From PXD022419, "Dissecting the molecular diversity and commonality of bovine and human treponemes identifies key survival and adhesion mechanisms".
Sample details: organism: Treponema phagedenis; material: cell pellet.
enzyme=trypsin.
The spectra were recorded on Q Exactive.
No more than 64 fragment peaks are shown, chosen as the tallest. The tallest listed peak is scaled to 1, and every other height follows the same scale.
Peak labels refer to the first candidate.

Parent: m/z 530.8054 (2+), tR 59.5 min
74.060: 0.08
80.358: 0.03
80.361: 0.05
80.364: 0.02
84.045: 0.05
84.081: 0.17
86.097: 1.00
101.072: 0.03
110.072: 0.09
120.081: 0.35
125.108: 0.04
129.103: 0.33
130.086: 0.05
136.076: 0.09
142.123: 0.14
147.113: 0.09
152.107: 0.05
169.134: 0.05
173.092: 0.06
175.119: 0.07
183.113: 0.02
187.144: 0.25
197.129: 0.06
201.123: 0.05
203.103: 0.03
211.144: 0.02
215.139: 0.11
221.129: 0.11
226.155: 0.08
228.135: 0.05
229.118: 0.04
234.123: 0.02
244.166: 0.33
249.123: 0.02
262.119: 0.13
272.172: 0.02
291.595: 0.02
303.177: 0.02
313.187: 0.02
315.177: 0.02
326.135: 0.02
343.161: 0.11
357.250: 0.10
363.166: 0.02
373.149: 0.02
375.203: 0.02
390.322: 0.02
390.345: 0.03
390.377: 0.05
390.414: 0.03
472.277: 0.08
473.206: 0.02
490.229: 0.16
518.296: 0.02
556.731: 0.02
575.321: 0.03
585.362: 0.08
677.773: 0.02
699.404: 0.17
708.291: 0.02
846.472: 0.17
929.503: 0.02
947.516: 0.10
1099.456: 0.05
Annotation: 74.060 = immonium T | 84.081 = immonium K-NH3 | 86.097 = immonium L/I | 120.081 = immonium F | 129.103 = y1-H2O | 130.086 = y1-NH3 | 147.113 = y1 | 187.144 = a2 | 197.129 = b2-H2O | 201.123 = internal ID-CO | 211.144 = internal LP | 215.139 = b2 | 221.129 = internal TF-CO | 226.155 = y2-H2O | 228.135 = internal NI | 229.118 = internal ID | 234.123 = internal FN-CO | 244.166 = y2 | 249.123 = internal TF | 262.119 = internal FN | 343.161 = internal NID | 357.250 = y3 | 363.166 = internal TFN | 375.203 = internal FNI | 472.277 = y4 | 490.229 = internal FNID | 585.362 = y5 | 699.404 = y6 | 846.472 = y7 | 929.503 = y8-H2O | 947.516 = y8
Possible sequences:
1. LTFNIDLPK: 0.99
Molecular formula: C50H81N11O14
Intensity explained: 77%
From protein: FecR domain-containing protein (FUT82_09700, A0A0B7GVK9)
Residues: 904-912
Neutral mass: 1059.596 Da
Stretches of unproven order: none